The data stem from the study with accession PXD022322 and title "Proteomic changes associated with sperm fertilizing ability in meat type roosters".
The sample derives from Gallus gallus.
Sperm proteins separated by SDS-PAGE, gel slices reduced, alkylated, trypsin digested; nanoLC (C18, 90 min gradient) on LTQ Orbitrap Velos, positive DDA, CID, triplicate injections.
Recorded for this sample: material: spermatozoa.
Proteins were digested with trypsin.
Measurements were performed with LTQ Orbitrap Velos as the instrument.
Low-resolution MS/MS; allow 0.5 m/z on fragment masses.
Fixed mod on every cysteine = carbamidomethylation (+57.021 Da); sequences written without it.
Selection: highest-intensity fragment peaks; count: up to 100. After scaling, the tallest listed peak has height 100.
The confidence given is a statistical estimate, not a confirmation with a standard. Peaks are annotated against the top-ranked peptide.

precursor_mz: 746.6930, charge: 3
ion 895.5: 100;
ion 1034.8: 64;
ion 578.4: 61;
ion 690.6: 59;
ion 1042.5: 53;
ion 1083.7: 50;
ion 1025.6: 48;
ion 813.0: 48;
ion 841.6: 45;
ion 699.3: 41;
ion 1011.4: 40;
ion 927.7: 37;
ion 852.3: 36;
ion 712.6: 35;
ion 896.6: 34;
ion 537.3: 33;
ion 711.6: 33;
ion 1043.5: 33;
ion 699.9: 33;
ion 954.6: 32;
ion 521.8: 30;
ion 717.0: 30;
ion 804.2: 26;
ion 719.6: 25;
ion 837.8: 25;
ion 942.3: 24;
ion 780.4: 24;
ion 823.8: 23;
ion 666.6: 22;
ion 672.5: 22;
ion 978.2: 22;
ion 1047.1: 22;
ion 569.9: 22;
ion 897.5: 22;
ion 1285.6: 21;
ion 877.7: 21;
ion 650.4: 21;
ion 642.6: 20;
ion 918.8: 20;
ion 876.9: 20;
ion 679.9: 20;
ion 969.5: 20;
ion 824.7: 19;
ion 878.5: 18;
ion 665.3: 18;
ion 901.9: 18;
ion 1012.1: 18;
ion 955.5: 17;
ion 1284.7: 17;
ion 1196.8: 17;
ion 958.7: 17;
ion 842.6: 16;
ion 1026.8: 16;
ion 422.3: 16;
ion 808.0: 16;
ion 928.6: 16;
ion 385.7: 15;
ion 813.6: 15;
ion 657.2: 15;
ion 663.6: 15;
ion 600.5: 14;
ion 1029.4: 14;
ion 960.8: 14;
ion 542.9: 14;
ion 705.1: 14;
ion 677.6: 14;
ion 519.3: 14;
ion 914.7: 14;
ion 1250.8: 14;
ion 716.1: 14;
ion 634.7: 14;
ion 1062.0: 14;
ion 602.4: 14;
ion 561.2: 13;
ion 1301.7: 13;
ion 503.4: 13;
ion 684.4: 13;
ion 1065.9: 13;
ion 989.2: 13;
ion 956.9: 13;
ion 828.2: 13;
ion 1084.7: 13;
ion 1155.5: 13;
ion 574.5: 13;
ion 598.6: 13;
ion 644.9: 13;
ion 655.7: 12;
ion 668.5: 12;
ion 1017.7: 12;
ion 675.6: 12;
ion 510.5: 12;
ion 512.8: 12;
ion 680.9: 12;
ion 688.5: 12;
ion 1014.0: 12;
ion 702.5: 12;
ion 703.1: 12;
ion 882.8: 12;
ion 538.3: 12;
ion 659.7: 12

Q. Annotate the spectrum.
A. 422.3 [y4], 537.3 [y5 +D], 780.4 [y7 +NE], 895.5 [y8 +D], 1042.5 [y9 +M[+15.9949]], 1155.5 [y10 +I], 578.4 [y10^2+], 1284.7 [y11 +E], 699.3 [y12^2+ +L], 813.0 [y14^2+ +QV], 876.9 [y15^2+ +Q], 927.7 [y16^2+ +T], 978.2 [y17^2+ +T], 1034.8 [y18^2+ +L], 841.6 [b8], 954.6 [b9 +L], 1083.7 [b10 +E], 1196.8 [b11 +I], 672.5 [b12^2+ +M[+15.9949]], 1011.4 [b18^2+], 519.3 [y5-H2O], 538.3 [y5 isotope], 842.6 [b8 isotope], 896.6 [y8 isotope], 955.5 [b9 isotope], 1043.5 [y9 isotope], 1084.7 [b10 isotope]

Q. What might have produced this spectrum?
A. AVLTTQQVLEIM[+15.9949]DNEDGM[+15.9949]AK
Confidence in the match: firm